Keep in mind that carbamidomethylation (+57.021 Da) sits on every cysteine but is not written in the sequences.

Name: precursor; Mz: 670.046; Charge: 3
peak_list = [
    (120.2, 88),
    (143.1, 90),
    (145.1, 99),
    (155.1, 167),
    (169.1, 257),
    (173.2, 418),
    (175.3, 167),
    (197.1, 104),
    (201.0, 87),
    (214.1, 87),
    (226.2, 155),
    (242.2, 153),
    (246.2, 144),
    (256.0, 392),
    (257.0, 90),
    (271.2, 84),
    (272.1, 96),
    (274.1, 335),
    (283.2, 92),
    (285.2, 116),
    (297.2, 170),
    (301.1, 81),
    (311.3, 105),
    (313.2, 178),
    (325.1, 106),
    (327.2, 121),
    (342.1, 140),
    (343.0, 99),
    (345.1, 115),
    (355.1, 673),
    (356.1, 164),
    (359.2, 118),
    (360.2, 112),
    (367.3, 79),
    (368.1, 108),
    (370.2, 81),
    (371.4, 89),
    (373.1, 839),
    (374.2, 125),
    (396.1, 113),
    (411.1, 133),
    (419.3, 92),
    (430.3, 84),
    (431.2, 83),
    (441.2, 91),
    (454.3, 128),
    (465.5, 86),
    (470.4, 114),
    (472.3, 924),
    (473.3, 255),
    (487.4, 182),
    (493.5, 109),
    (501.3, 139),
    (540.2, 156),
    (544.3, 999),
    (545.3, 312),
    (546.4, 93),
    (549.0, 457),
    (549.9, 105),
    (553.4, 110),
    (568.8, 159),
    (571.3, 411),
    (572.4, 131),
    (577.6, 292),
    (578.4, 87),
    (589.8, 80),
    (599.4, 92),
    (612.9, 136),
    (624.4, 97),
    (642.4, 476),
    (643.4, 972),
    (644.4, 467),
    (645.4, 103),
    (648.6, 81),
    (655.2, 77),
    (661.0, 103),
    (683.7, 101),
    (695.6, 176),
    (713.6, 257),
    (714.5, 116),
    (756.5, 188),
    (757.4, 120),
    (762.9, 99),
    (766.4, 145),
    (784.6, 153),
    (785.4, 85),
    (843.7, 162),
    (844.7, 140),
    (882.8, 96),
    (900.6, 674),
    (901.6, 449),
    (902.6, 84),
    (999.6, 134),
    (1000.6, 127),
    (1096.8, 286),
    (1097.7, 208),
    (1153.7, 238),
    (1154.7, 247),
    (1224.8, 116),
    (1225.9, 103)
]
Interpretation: (carb)-ETVVVAAAAGPVGSLVGQIAR (probable)
Modifications: carbamylation on the N-terminus; Chemical formula: C87H150N26O28; Calculated mass: 2007.1113 Da; Backbone bonds with an ion: 19 of 20; Precursor neutral mass: 2007.116 Da; Residues the ladder does not order: S14-L15
Assigned peaks:
m/z 145.1: a(1)+
m/z 173.2: b(1)+
m/z 175.3: y(1)+
m/z 246.2: y(2)+
m/z 256.0: b(2)-H2O+
m/z 274.1: b(2)+
m/z 359.2: y(3)+
m/z 373.1: b(3)+
m/z 374.2: b(3)+ isotope
m/z 454.3: b(4)-H2O+
m/z 470.4: y(4)-NH3+
m/z 472.3: b(4)+
m/z 473.3: b(4)+ isotope
m/z 487.4: y(4)+
m/z 544.3: y(5)+
m/z 545.3: y(5)+ isotope
m/z 549.0: y(11)++
m/z 553.4: b(5)-H2O+
m/z 571.3: b(5)+
m/z 572.4: b(5)+ isotope
m/z 577.6: y(12)++
m/z 612.9: y(13)++
m/z 624.4: b(6)-H2O+
m/z 642.4: b(6)+
m/z 643.4: y(6)+
m/z 644.4: y(6)+ isotope
m/z 648.6: y(14)++
m/z 756.5: y(7)+ or a(8)+
m/z 766.4: b(8)-H2O+
m/z 843.7: y(8)+
m/z 900.6: y(9)+
m/z 901.6: y(9)+ isotope
m/z 999.6: y(10)+
m/z 1096.8: y(11)+
m/z 1097.7: y(11)+ isotope
m/z 1153.7: y(12)+
m/z 1224.8: y(13)+
m/z 1225.9: y(13)+ isotope

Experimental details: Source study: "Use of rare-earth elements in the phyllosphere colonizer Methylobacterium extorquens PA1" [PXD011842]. The sample was taken from Methylorubrum extorquens PA1. Recorded for this sample: strain: PA1; material: bacterial cells. Peptides were produced with trypsin as the protease. Spectra were acquired by HCD fragmentation; the instrument was Orbitrap Fusion. Fragment m/z values are accurate only to about 0.5.